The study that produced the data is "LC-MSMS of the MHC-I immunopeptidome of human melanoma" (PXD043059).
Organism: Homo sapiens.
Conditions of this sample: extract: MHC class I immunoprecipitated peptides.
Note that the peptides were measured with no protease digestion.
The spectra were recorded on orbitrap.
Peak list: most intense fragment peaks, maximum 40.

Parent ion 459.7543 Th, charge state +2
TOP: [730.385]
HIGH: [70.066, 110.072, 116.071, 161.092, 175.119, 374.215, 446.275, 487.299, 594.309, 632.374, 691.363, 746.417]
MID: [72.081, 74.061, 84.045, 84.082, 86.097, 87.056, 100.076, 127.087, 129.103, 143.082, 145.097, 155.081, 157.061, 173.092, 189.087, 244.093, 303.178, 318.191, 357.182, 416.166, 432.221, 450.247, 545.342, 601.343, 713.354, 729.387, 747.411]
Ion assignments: 72.081 is V immonium | 74.061 is T immonium | 87.056 is N immonium | 145.097 is a2 | 155.081 is b2-H2O | 173.092 is b2 | 175.119 is y1 | 446.275 is y4 | 545.342 is y5 | 632.374 is y6 | 729.387 is y7-NH3 | 746.417 is y7
First choice: ATNSVTAVR (99%)
Chemical formula: C37H67N13O14
Precursor mass error: +1.1 ppm
Intensity explained: 29%
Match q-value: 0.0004
From protein: Transcriptional regulator ATRX (ATRX, P46100)
Residues: 2338-2346
Protein's organism: Homo sapiens
Neutral mass: 917.494 Da